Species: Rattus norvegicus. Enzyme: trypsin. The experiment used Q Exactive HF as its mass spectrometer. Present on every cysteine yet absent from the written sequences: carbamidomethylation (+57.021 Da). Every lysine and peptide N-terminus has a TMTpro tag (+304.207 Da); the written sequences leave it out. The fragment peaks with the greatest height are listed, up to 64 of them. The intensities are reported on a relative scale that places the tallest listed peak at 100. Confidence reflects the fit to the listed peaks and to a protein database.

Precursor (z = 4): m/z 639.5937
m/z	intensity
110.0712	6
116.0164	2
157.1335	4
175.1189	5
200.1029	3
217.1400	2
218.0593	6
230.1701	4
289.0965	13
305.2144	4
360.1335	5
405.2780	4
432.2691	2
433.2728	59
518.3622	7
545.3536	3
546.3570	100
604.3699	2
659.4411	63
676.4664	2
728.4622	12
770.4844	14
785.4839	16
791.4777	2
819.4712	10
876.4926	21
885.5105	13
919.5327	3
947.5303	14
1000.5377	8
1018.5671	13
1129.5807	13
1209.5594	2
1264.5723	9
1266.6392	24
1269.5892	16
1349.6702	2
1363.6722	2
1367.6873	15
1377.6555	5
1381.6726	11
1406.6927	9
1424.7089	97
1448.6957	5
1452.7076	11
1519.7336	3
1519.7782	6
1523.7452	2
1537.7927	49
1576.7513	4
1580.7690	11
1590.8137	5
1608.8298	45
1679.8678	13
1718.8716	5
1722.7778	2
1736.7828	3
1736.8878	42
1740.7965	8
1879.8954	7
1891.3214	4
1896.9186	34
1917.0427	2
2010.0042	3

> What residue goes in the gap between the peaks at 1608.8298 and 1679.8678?
Here the gap is 71.0380, a match for alanine (A) with its residue mass of 71.0371.

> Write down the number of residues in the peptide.
Residues: 17.

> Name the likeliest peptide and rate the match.
QLLCGAAIGTHEDDKYR
Certainty: confident, 99%

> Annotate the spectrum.
110.0712: H immonium, 175.1189: y1, 200.1029: internal-GAA, 218.0593: internal-CG, 289.0965: internal-CGA, 305.2144: cleaved tag, 360.1335: internal-CGAA, 405.2780: a1, 433.2728: b1, 518.3622: a2, 546.3570: b2, 659.4411: b3, 770.4844: y3, 791.4777: a4, 819.4712: b4, 876.4926: b5, 885.5105: y4, 919.5327: a6, 947.5303: b6, 1000.5377: y5, 1018.5671: b7, 1129.5807: y6, 1266.6392: y7, 1349.6702: y8-18, 1367.6873: y8, 1406.6927: y9-18, 1424.7089: y9, 1519.7782: y10-18, 1537.7927: y10, 1590.8137: y11-18, 1608.8298: y11, 1679.8678: y12, 1718.8716: y13-18, 1736.8878: y13, 1879.8954: y14-17, 1896.9186: y14, 2010.0042: y15

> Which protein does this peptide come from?
Inosine-5'-monophosphate dehydrogenase 2 (Impdh2, E9PU28), residues 243 to 259.

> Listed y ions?
y1, y3, y4, y5, y6, y7, y8, y9, y10, y11, y12, y13, y14 and y15.